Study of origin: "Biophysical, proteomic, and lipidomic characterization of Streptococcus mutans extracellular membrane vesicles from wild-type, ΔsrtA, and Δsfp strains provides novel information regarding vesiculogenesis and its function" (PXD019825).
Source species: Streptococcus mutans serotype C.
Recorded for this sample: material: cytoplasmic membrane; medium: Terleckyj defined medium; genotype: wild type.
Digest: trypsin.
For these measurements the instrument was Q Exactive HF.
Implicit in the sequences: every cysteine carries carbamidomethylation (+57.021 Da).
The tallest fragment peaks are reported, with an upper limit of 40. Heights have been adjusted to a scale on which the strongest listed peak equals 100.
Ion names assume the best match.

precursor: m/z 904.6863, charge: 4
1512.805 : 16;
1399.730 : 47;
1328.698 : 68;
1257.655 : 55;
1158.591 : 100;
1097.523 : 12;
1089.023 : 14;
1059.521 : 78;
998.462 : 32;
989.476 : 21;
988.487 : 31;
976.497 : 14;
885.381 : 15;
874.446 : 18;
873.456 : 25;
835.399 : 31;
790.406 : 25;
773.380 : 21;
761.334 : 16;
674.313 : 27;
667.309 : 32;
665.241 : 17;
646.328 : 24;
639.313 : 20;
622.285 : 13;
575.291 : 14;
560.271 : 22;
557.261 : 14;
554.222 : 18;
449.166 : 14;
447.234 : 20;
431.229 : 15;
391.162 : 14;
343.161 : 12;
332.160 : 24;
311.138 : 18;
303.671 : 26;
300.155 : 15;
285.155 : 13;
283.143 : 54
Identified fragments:
y3 +YHK 447.234
y4 +Q 575.291
y5 +A 646.328
y7 +NL 873.456
y8 +D 988.487
y9 +A 1059.521
y10 +V 1158.591
y11 +V 1257.655
y12 +A 1328.698
y13 +A 1399.730
y14 +L 1512.805
y20^2+ 1089.023
b2 +YF 311.138
b5 +GGE 554.222
b6 +I 667.309
b8 +PA 835.399
b9 +Y 998.462
b10 +V 1097.523
a2 283.143
a6 639.313
int. GEI 300.155
int. PAY 332.160
int. VEN 343.161
int. FGGE 391.162
int. PAYV 431.229
int. DFDA 449.166
int. PAYVE 560.271
int. PAYVEN 674.313
Leading candidate: YFGGEIPAYVENVTDFDADLAAVVADNLAQYHK
Certainty: very strong, 99%
PTMs: none
Calculated monoisotopic mass: 3614.7205 Da
Precursor error: -1.2 ppm
Share of listed intensity explained: 80%
Bond coverage: 18 of 32
From protein: Methionine--tRNA ligase (metG, A0AAX1K2M5)
Observed mass: 3614.716 Da